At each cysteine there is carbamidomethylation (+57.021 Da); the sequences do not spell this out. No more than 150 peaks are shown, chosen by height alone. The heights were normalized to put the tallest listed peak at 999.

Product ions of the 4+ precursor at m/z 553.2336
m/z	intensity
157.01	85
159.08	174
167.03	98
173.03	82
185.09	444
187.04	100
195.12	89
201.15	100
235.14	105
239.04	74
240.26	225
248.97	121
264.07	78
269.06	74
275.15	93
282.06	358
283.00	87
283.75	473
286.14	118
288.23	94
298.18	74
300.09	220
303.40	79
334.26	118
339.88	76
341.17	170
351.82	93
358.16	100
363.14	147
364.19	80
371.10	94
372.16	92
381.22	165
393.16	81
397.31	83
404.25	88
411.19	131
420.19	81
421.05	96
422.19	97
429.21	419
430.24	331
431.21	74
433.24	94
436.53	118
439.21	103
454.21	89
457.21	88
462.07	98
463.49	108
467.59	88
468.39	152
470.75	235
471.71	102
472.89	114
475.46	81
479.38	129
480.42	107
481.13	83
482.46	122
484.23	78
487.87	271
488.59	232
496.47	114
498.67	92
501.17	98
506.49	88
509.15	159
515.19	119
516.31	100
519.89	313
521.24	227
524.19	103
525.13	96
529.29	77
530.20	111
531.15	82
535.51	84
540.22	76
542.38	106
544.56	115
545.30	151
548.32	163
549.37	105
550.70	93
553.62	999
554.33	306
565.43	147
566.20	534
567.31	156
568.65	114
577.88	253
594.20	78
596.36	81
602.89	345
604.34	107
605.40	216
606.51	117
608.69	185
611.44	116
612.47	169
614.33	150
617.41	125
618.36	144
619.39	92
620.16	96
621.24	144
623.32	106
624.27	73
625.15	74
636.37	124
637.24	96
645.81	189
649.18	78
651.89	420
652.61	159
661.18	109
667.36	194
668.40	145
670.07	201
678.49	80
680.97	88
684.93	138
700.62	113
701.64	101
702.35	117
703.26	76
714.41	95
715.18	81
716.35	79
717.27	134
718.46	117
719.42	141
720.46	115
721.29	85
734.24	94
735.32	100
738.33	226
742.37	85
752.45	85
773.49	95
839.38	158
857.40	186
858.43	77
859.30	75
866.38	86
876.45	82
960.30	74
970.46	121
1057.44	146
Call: ENHGQADHS[Phospho]PSMTATHFPR[Label:13C(6)15N(4)]
How sure: 75%
Other possibilities: ENHGQADHSPS[Phospho]MTATHFPR[Label:13C(6)15N(4)] - 20%
The peaks do not settle the modification site.
Precursor neutral mass: 2208.905 Da
Peak labels (first sequence):
- y1, 185.09
- y2, 282.06
- b5++ or y4++, 283.75
- b3-H2O, 363.14
- b3, 381.22
- y3, 429.21
- b5 or y4, 566.20
- y10++, 577.88
- y5, 667.36
- b7-H2O, 734.24
- y6, 738.33
- y7, 839.38
- y8, 970.46
- y9, 1057.44

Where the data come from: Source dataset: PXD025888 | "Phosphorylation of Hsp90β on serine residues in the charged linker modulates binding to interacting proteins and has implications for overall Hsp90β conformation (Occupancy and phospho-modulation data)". Organism: Homo sapiens. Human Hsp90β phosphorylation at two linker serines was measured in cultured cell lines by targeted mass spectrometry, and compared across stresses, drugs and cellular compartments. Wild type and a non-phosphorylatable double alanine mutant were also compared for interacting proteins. Spectra from Orbitrap Fusion. Fragments were measured at unit resolution, so match them within 0.5 m/z.